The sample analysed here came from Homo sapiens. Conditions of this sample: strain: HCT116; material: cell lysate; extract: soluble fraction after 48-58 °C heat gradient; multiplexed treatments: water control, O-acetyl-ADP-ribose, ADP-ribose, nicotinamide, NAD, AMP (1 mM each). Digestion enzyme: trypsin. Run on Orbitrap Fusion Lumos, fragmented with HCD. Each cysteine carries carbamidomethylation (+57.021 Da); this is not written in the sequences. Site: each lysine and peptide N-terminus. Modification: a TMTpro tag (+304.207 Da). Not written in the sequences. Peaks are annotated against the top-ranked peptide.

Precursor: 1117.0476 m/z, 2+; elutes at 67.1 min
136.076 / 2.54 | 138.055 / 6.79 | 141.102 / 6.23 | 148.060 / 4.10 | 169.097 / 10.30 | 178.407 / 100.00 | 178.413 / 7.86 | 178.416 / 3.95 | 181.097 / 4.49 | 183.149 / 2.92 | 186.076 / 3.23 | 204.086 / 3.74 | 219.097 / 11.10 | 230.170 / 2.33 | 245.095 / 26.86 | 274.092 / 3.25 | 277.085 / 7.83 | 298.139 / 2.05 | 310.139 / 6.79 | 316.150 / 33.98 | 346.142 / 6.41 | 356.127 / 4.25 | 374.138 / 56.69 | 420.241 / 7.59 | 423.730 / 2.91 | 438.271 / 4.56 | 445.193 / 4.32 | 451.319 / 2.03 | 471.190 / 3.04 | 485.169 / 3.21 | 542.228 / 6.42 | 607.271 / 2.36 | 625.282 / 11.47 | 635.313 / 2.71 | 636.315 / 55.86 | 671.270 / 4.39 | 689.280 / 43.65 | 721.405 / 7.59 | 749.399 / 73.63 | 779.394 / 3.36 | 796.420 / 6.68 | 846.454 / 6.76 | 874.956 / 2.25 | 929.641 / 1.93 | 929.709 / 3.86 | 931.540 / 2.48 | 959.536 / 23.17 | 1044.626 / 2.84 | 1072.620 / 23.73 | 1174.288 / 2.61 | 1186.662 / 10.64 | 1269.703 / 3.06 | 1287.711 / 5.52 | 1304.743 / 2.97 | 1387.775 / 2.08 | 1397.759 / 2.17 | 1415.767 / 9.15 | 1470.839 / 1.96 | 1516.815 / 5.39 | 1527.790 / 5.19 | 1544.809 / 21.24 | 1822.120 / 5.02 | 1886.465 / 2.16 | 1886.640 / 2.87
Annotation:
b4 749.40
int(EPM(+15.99)) 374.14
b3 636.32
y6 689.28
y3 316.15
int(PM(+15.99)) 245.10
b7 1072.62
b6 959.54
b11 1544.81
y6-64 625.28
y2 219.10
b8 1186.66
int(PA) 169.10
b10 1415.77
int(M(+15.99)E) 277.09
b1 420.24
a4 721.41
b5 846.45
int(PM(+15.99)EPA) 542.23
int(PA-28) 141.10
b9 1287.71
a11 1516.82
b11-17 1527.79
int(PLLN) 438.27
y6-18 671.27
y4 445.19
int(EPM(+15.99)-18) 356.13
y1 148.06
b9-18 1269.70
int(PM(+15.99)EP) 471.19
a7 1044.63
a6 931.54
b10-18 1397.76
a10 1387.78
y3-18 298.14
Sequence: DTDIPLLNTQEPM(+15.99)EPAE
How sure: 0.99
Modified residues: oxidation on M13; Elemental formula: C89[13C]7H154N20[15N]2O36S; Calculated mass: 2232.0792 Da; Error: +0.6 ppm; Share of listed intensity explained: 71%; Protein match: CUB domain-containing protein 1 (CDCP1, Q9H5V8); Position in protein: 820-836